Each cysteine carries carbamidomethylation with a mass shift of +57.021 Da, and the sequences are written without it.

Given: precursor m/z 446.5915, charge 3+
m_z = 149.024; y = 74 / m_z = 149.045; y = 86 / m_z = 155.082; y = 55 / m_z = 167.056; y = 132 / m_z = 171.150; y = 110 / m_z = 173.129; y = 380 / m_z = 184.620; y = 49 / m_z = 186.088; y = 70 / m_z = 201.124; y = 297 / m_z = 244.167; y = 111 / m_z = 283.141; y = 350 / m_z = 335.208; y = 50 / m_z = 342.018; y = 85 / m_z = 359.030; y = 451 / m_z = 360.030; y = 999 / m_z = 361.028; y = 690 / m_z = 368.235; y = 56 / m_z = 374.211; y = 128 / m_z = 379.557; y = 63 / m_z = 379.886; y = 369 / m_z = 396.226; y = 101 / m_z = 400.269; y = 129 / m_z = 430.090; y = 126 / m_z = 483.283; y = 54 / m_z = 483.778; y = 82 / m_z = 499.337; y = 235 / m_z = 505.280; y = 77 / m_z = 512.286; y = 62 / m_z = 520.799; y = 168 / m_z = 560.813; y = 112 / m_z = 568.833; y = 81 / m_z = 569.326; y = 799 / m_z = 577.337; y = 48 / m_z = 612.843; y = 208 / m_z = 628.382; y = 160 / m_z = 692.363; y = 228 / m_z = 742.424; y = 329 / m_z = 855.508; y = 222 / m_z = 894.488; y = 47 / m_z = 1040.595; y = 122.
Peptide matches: {"ISPGQINQ(deam)VRPK": "98%"}
Modifications: deamidation on Q8; Elemental formula: C58H100N18O18; Precursor error: +4.8 ppm; Matched intensity: 55%; Bonds covered: 9 of 11; Protein: Protein Mdm4 (MDM4, O15151); Measured neutral mass: 1336.753 Da; Stretches of unproven order: G4-Q5, P11-K12
Peak annotations: 155.082 int(PG), 173.129 a2, 186.088 int(GQ), 201.124 b2, 244.167 y2, 283.141 int(PGQ), 379.886 y10+++, 396.226 int(PGQI), 400.269 y3, 483.778 y8-NH3++, 499.337 y4, 512.286 y9-NH3++, 520.799 y9++, 560.813 y10-NH3++, 569.326 y10++, 612.843 y11++, 628.382 y5, 742.424 y6, 855.508 y7, 1040.595 y9

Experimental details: The biological material was derived from Homo sapiens. Protease used: trypsin. The experiment used HCD for fragmentation.